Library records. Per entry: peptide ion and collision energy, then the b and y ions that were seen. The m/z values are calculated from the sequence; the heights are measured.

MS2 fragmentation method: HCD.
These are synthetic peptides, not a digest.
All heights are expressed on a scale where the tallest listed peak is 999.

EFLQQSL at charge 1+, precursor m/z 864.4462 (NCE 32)
ion 132.102: 140 = y1
ion 219.134: 280 = y2
ion 277.118: 999 = b2
ion 347.193: 190 = y3
ion 390.202: 320 = b3
ion 475.251: 60 = y4
ion 518.261: 190 = b4
ion 646.320: 110 = b5
ion 733.352: 40 = b6

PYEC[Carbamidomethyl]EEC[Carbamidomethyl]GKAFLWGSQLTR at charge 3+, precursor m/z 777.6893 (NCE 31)
ion 175.119: 130 = y1
ion 261.123: 400 = b2
ion 276.167: 60 = y2
ion 389.251: 60 = y3
ion 390.166: 250 = b3
ion 424.225: 30 = y7²⁺
ion 517.309: 100 = y4
ion 550.197: 80 = b4
ion 577.218: 10 = b9²⁺
ion 604.341: 150 = y5
ion 612.737: 180 = b10²⁺
ion 653.867: 30 = y11²⁺
ion 661.363: 889 = y6
ion 679.239: 100 = b5
ion 682.378: 20 = y12²⁺
ion 686.271: 60 = b11²⁺
ion 742.813: 30 = b12²⁺
ion 762.393: 90 = y13²⁺
ion 808.282: 110 = b6
ion 826.914: 60 = y14²⁺
ion 847.442: 999 = y7
ion 891.436: 60 = y15²⁺
ion 960.526: 420 = y8
ion 968.312: 60 = b7
ion 971.451: 200 = y16²⁺
ion 1025.334: 40 = b8
ion 1035.972: 290 = y17²⁺
ion 1107.595: 350 = y9
ion 1117.504: 190 = y18²⁺
ion 1153.429: 40 = b9
ion 1178.632: 320 = y10
ion 1224.466: 40 = b10
ion 1306.727: 20 = y11
ion 1363.748: 60 = y12
ion 1371.534: 30 = b11
ion 1484.618: 20 = b12
ion 1523.779: 40 = y13
ion 1652.821: 20 = y14

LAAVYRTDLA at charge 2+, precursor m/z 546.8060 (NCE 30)
ion 185.128: 629 = b2
ion 203.139: 50 = y2
ion 256.166: 390 = b3
ion 318.166: 20 = y3
ion 355.234: 40 = b4
ion 419.227: 30 = y7²⁺
ion 445.740: 40 = b8²⁺
ion 575.315: 100 = y5
ion 674.398: 30 = b6
ion 738.378: 629 = y6
ion 837.446: 320 = y7
ion 890.473: 190 = b8
ion 908.484: 999 = y8
ion 979.521: 340 = y9
ion 1003.557: 20 = b9

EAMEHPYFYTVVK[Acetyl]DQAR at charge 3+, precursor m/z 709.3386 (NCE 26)
ion 175.119: 60 = y1
ion 246.156: 30 = y2
ion 330.177: 120 = y5²⁺
ion 374.215: 110 = y3
ion 379.711: 330 = y6²⁺
ion 429.246: 30 = y7²⁺
ion 489.242: 460 = y4
ion 584.742: 40 = b9²⁺
ion 598.229: 50 = b5
ion 635.266: 60 = b10²⁺
ion 659.347: 809 = y5
ion 758.416: 999 = y6
ion 857.484: 290 = y7
ion 958.532: 160 = y8
ion 1005.413: 170 = b8
ion 1168.477: 150 = b9
ion 1269.525: 150 = b10
ion 1368.593: 60 = b11

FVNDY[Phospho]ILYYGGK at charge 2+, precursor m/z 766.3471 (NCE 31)
ion 147.113: 80 = y1
ion 204.134: 130 = y2
ion 247.144: 470 = b2
ion 261.156: 629 = y3
ion 361.187: 130 = b3
ion 424.219: 999 = y4
ion 476.214: 90 = b4
ion 587.282: 999 = y5
ion 643.279: 120 = y10²⁺
ion 692.813: 40 = y11²⁺
ion 700.366: 679 = y6
ion 719.244: 70 = b5
ion 813.451: 390 = y7
ion 832.328: 70 = b6
ion 945.412: 30 = b7
ion 1056.480: 340 = y8
ion 1171.507: 420 = y9
ion 1285.550: 919 = y10
ion 1384.618: 40 = y11

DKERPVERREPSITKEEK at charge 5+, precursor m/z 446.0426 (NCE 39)
ion 147.113: 999 = y1
ion 244.129: 110 = b2
ion 276.155: 370 = y2
ion 313.666: 80 = b5²⁺
ion 317.674: 90 = y5²⁺
ion 405.198: 380 = y3
ion 432.565: 200 = b10³⁺
ion 493.927: 609 = b12³⁺
ion 501.270: 100 = y12³⁺
ion 505.773: 70 = b8²⁺
ion 531.622: 210 = b13³⁺
ion 533.293: 390 = y4
ion 534.293: 100 = y13³⁺
ion 565.304: 190 = b14³⁺
ion 583.823: 110 = b9²⁺
ion 608.003: 250 = b15³⁺
ion 634.341: 170 = y5
ion 854.437: 90 = b7

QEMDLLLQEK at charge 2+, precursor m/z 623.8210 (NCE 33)
ion 147.113: 270 = y1
ion 258.108: 460 = b2
ion 276.155: 430 = y2
ion 389.149: 70 = b3
ion 404.214: 470 = y3
ion 495.270: 20 = y8²⁺
ion 504.176: 30 = b4
ion 517.298: 999 = y4
ion 617.260: 30 = b5
ion 630.382: 799 = y5
ion 730.344: 30 = b6
ion 743.466: 440 = y6
ion 843.428: 30 = b7
ion 858.493: 480 = y7
ion 989.534: 450 = y8
ion 1118.576: 80 = y9